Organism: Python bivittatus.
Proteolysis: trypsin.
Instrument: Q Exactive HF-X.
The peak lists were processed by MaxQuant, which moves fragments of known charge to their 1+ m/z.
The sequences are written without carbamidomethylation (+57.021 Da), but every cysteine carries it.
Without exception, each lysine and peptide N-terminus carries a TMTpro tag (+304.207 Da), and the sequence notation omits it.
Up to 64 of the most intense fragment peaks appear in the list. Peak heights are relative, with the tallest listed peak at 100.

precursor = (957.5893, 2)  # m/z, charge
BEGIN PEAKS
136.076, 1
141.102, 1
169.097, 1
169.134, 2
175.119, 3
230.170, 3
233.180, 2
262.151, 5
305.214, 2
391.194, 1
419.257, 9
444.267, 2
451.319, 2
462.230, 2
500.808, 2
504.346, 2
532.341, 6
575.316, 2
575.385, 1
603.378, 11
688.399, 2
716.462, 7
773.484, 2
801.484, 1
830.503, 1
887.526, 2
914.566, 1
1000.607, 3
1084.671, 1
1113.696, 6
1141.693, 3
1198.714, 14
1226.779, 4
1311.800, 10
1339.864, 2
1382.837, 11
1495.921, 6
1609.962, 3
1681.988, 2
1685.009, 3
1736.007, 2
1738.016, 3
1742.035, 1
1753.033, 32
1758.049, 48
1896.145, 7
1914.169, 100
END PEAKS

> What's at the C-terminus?
Arginine, i.e. R.

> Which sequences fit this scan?
  NLALGGGLLLLLAESR (prob. 99%)

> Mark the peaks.
mz,ion
175.119,y1
262.151,y2
305.214,intact tag
391.194,y3
419.257,b1
462.230,y4
504.346,a2
532.341,b2
575.316,y5
575.385,a3
603.378,b3
688.399,y6
716.462,b4
773.484,b5
801.484,y7
830.503,b6
887.526,b7
914.566,y8
1000.607,b8
1084.671,y10
1113.696,b9
1141.693,y11
1198.714,y12
1226.779,b10
1311.800,y13
1339.864,b11
1382.837,y14
1495.921,y15
1914.169,parent

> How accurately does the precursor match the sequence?
The theoretical value, m/z 957.5890, yields a relative error of +0.3 ppm.